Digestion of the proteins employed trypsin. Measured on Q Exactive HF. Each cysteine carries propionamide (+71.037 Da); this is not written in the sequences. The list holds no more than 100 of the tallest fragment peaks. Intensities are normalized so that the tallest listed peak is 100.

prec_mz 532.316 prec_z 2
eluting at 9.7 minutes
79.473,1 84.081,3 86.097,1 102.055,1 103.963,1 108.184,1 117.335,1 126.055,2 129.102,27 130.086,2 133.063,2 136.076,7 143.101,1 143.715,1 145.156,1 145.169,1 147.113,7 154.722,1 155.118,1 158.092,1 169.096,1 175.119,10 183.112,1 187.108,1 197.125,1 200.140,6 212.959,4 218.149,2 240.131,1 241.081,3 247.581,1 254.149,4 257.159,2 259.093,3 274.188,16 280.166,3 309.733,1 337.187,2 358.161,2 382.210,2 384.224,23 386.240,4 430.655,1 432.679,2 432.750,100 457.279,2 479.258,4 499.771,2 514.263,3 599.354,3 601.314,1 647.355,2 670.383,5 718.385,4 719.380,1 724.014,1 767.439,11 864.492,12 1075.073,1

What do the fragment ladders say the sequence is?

Converting the precursor at m/z 532.316 (2+) to neutral mass gives 1062.617 Da.

y ions, from the C-terminus, starting at water plus a proton (19.018):
y1 147.113: +128.095 = K
y2 218.149: +71.036 = A
y4 386.240: +168.091 = possibly A + P (order not shown)
y5 457.279: +71.039 = A
y7 599.354: +142.075 = a mass that would fit A + A
y8 670.383: +71.029 = A
y9 767.439: +97.056 = P
y10 864.492: +97.053 = P
End of the y ladder to MH+: 199.13 = possibly A + K (order not shown)

Combined: [gap 199.13]PPA[gap 142.075]A[gap 168.091]AK. These steps give only the mass of each gap.

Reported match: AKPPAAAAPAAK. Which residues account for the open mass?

199.13 = AK (calculated 199.132)
142.075 = AA (calculated 142.074)
168.091 = PA (calculated 168.090)
Calculated mass 1062.619 Da; observed 1062.617 Da.

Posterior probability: 0.99
Interpreted peaks:
- imm K-NH3, 84.081
- y1-H2O, 129.102
- y1-NH3, 130.086
- y1, 147.113
- PA internal, 169.096
- b2-NH3, 183.112
- b2, 200.140
- y2, 218.149
- b3-NH3, 280.166
- PPAA internal, 337.187
- PAAAA internal, 382.210
- y9^2+, 384.224
- y4, 386.240
- y10^2+, 432.750
- y5, 457.279
- PPAAAA internal, 479.258
- y7, 599.354
- y8, 670.383
- y9, 767.439
- y10, 864.492